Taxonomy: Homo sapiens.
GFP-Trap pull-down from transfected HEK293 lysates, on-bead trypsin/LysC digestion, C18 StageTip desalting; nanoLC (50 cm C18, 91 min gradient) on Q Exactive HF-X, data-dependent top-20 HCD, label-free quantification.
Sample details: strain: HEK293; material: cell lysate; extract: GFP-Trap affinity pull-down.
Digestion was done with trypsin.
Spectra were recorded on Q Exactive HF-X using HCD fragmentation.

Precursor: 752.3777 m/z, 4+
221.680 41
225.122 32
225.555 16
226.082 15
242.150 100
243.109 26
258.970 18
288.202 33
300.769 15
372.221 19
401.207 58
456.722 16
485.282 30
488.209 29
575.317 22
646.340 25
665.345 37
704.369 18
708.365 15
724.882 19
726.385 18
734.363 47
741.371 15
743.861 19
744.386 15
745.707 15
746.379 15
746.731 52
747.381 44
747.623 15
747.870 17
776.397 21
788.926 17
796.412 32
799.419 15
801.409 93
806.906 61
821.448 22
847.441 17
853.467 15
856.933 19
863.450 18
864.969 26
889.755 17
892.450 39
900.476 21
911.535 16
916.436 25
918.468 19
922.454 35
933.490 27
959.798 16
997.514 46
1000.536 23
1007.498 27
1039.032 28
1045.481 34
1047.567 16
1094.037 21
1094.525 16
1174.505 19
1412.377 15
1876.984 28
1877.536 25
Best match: LQVTEHLPEKIESSLQEDEPENDAKK
Estimated probability: 90%
Other candidates: nothing close
Modified residues: none; Molecular formula: C128H208N34O49; Precursor error: -0.4 ppm; Observed mass: 3005.482 Da; Order not fixed by the main ion series: L1-Q2, V3-H6, P8-E9, I11-S14, L15-Q16, N22-K26
What each peak is: b2 = 242.15, y7 = 801.41, y7^2 = 401.21, y24^3 = 922.45, y9 = 1045.48, b14^2 = 796.41, b2-17 = 225.12, b18^2 = 1039.03, y16^2 = 916.44, b7 = 821.45, y5 = 575.32, y10 = 1174.51, y6 = 704.37, p-18^4 = 747.87, y8-18^2 = 456.72, b9 = 1047.57, b19-18^2 = 1094.53, b6 = 708.37, b13-17^2 = 744.39